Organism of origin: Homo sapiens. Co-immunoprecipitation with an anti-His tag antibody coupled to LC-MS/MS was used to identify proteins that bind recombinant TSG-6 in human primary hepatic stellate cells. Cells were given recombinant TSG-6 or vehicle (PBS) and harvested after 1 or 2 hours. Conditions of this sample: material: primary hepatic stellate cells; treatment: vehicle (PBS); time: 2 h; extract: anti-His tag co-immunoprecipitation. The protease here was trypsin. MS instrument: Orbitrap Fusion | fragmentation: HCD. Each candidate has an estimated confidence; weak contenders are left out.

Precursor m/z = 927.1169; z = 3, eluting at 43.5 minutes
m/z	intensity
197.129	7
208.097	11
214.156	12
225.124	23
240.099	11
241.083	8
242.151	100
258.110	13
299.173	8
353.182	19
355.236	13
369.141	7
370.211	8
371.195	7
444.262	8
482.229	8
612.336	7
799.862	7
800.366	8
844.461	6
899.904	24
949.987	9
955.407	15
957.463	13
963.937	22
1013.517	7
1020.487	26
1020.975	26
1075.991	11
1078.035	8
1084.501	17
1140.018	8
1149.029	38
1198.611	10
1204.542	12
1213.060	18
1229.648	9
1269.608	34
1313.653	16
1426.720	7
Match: QILDWC[Propionamide]GEAFEGVIVFDEC[Propionamide]HKAK [60%]
Assignments: y20^2+ = 1213.060; y21^2+ = 1269.608; b2 = 242.151; b3 = 355.236; y20-17^2+ = 1204.542; b2-17 = 225.124; a2 = 214.156; internal GEA-18 = 240.099; internal GEA = 258.110